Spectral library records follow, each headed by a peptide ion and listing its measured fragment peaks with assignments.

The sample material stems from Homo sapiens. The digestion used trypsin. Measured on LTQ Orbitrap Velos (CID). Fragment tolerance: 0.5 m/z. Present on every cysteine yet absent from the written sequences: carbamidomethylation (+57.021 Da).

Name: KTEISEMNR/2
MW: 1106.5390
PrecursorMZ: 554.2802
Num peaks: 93
212.2 2
213.2 2
230.1 3 b2
231.2 1
235.1 1
289.3 1
297.3 1
315.3 1
326.4 1
342.2 2 b3-NH3
344.1 2
345.3 1
359.2 1
369.4 2
385.4 1
404.4 2
420.2 8 y3
421.3 2 y3+i
422.1 1
433.2 1
436.1 1
437.1 3
438.3 2
440.4 1
444.3 2
445.2 2
446.1 3
453.3 1
454.4 4 b4-H2O
455.4 2
460.4 1
472.3 3 b4
473.4 1 b4+i
481.0 1
496.1 1
498.0 1
501.4 3
504.9 5
505.9 2
506.5 1
507.8 1
508.7 1
516.4 2
517.5 2
518.4 2
519.3 1
522.8 2
523.8 3
525.2 1
526.5 1
528.5 2
529.7 1
531.5 2
532.3 4 y4-NH3
533.6 1
535.3 3
536.5 10
537.3 5
542.2 1
545.4 100 parent-H2O(2+)
546.2 16
547.1 3
547.8 1
549.2 3 y4
570.6 1
590.4 1
636.2 26 y5
637.3 7 y5+i
640.4 2
641.4 1
652.1 1
661.4 2
688.4 3 b6
689.5 2
710.5 1
729.2 1
749.4 19 y6
750.4 6 y6+i
761.3 2
765.2 1
819.6 1
832.5 1
860.5 2
878.4 26 y7
879.4 12 y7+i
894.2 2
933.5 1
961.4 6 y8-H2O
962.4 4
979.4 39 y8
980.4 19 y8+i
989.5 3
990.5 2
Probability correct: 99%